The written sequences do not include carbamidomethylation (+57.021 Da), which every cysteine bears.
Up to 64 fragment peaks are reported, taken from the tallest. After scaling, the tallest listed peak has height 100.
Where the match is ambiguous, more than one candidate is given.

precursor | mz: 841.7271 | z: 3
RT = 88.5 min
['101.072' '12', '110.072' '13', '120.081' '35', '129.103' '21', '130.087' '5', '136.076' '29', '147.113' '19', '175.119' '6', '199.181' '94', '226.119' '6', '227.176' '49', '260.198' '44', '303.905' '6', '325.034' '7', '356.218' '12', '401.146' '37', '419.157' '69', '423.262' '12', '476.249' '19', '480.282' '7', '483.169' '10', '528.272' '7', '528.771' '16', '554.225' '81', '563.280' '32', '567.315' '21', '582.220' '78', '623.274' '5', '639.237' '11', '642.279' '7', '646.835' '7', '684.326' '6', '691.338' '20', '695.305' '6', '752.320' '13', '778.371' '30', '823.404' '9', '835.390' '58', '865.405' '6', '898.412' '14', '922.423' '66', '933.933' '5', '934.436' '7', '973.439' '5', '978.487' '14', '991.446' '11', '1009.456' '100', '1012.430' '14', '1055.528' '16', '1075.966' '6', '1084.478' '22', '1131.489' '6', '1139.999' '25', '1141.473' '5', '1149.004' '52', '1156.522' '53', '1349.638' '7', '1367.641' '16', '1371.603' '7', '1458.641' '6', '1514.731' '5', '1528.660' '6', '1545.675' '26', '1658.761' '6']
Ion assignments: {"y4": 476.25, "y5": 563.28, "y6": 691.34, "y7": 778.37, "y8": 835.39, "y9": 922.42, "y10": 1009.46, "y11": 1156.52, "y13": 1371.60, "y14": 1458.64, "y15": 1545.68, "y16": 1658.76, "y17++": 898.41, "y18++": 933.93, "y19++": 991.45, "y21++": 1084.48, "y22++": 1149.00, "b2": 227.18, "b3": 356.22, "b8": 865.41, "b9": 978.49, "b13": 1367.64, "b13++": 684.33, "y15-NH3": 1528.66, "y21-NH3++": 1075.97, "y22-H2O++": 1140.00, "b13-H2O": 1349.64, "a2": 199.18, "imm(Q)": 101.07, "imm(H)": 110.07, "imm(F)": 120.08, "y18++ isotope": 934.44}
Top candidate: LLEGEDAHLSSSQFSSGSQSSRDV - 99%
PTMs: none; Precursor mass error: +2.9 ppm; Intensity explained: 59%; Bond coverage: 17 of 23; From protein: Keratin, type I cytoskeletal 14 (KRT14, P02533); Position in protein: 418-441; Organism: Homo sapiens

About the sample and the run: Derived from Homo sapiens. The sample: material: stimulated saliva; extract: LysC and trypsin digest; method: nano-LC C18 reversed phase, Q Exactive HF, top12 DDA HCD. The fragments were produced by HCD.